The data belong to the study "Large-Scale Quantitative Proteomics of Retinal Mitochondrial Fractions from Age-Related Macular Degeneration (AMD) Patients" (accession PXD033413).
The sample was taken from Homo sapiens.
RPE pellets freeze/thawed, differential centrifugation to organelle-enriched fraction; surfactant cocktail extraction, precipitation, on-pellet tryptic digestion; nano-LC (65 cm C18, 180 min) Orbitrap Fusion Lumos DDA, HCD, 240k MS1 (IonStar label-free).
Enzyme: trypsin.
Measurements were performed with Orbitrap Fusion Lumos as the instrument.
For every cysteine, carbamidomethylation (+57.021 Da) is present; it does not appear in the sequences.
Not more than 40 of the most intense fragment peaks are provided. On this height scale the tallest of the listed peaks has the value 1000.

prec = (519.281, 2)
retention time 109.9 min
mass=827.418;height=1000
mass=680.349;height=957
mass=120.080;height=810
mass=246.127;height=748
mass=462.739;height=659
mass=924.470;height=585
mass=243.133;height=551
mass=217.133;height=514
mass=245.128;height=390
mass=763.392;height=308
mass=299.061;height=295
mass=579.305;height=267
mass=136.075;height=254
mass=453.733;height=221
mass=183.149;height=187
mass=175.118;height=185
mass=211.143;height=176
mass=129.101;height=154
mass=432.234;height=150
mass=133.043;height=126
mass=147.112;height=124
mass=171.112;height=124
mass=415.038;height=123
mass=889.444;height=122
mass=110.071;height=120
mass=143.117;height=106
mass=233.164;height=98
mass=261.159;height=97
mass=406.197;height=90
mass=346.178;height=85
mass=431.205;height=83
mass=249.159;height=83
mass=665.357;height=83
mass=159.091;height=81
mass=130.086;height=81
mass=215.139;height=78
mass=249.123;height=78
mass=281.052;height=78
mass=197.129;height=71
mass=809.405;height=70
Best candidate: IPFTFWAR, probability 99%
Modified residues: none
Calculated monoisotopic mass: 1036.5494 Da
Share of listed intensity explained: 62%
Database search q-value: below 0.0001
Protein: Melanoma-associated antigen D1 (MAGED1, Q9Y5V3)
Assignments: y6 827.418, y5 680.349, immonium F 120.080, y7²⁺ 462.739, y7 924.470, internal PF-CO 217.133, internal PF 245.128, y4 579.305, y7-H2O²⁺ 453.733, a2 183.149, y1 175.118, b2 211.143, y3 432.234, internal PFT 346.178, immonium W 159.091, internal FT 249.123, y6-H2O 809.405